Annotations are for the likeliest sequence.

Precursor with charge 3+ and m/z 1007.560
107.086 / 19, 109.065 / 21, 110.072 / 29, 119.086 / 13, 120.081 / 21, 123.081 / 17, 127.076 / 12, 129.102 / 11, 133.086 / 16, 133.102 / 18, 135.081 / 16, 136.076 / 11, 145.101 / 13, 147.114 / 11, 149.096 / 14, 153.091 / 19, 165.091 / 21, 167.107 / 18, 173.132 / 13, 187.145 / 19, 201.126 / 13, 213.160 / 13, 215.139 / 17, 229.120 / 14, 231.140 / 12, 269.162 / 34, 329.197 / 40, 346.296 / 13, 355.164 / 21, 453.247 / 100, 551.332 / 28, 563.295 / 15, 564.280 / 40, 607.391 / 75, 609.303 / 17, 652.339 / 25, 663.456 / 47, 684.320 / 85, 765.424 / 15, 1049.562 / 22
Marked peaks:
ion	m/z
y4	453.247
b6	684.320
y5-NH3	564.280
y2	269.162
imm H	110.072
y6	652.339
PQE internal	355.164
a2	187.145
b2	215.139
PPWVE internal	609.303
y5-H2O	563.295
y7	765.424
Sequences that fit:
1. TIDPQEPPWVEVLVEILLALLAQPSHL (60%)
Measured neutral mass: 3019.658 Da

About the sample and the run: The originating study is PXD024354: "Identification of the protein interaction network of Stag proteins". Sample: Homo sapiens. Sample details: strain: HCT116 RAD21-mAID-mClover OsTIR1; material: chromatin-bound protein immunoprecipitate. Peptides were produced with trypsin as the protease. Instrument: Q Exactive. Fragments with a clear isotope pattern were recalculated as singly charged ions.